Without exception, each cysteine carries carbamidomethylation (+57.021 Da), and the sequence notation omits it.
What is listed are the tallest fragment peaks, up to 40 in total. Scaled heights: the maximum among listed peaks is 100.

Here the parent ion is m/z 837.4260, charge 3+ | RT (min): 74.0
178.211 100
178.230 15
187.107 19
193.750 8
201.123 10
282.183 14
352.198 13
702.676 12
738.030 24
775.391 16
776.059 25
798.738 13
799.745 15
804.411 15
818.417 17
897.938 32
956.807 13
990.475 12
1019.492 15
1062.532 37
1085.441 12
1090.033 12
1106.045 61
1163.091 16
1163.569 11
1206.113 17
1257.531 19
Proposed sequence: VSLSSK[GG]CAEIDREMISSLGVSK - 60%
Marked peaks: 187.11 (b2) | 282.18 (b3-H2O) | 775.39 (y20+++) | 897.94 (y16++) | 1062.53 (y18++) | 1106.05 (y19++) | 1206.11 (y21++)

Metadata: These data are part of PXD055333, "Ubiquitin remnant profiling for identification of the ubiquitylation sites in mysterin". Species of origin: Homo sapiens. Proteins were cut into peptides with trypsin. Measured on Orbitrap Fusion Lumos (HCD).